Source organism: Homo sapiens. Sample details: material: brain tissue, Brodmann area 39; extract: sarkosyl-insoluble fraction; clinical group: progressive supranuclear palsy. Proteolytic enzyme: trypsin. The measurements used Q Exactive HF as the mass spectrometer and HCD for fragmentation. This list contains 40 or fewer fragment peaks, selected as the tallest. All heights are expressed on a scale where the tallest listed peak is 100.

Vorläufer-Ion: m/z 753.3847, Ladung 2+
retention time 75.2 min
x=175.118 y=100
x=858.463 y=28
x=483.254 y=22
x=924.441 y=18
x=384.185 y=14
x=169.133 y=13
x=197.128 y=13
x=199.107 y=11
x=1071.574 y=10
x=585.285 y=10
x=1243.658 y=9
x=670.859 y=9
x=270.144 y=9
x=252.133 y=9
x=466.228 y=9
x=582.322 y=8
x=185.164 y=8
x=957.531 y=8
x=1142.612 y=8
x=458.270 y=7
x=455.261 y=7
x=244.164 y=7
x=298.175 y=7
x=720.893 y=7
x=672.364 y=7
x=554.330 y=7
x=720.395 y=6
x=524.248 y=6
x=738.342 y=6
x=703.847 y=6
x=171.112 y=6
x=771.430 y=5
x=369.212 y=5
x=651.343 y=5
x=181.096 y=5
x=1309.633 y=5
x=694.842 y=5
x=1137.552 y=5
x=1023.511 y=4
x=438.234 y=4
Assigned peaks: 175.118 [y1] | 483.254 [b5] | 924.441 [y8] | 384.185 [int. PTAN] | 169.133 [a2] | 197.128 [b2] | 199.107 [int. PT] | 270.144 [int. PTA] | 252.133 [int. PTA-H2O] | 466.228 [b5-NH3] | 582.322 [b6] | 455.261 [a5] | 298.175 [b3] | 554.330 [a6] | 524.248 [y4] | 738.342 [y6] | 703.847 [y13²⁺] | 171.112 [int. PT-CO] | 369.212 [b4] | 651.343 [b7-H2O] | 181.096 [int. PT-H2O] | 1309.633 [y12] | 694.842 [y13-H2O²⁺] | 1137.552 [y10] | 1023.511 [y9]
Likeliest peptide: VPTANVSVVDLTC[Dioxidation]R (0.85); something unlisted (0.15)
Molecular formula: C62H108N18O23S
Precursor error: -0.5 ppm
Precursor neutral mass: 1504.755 Da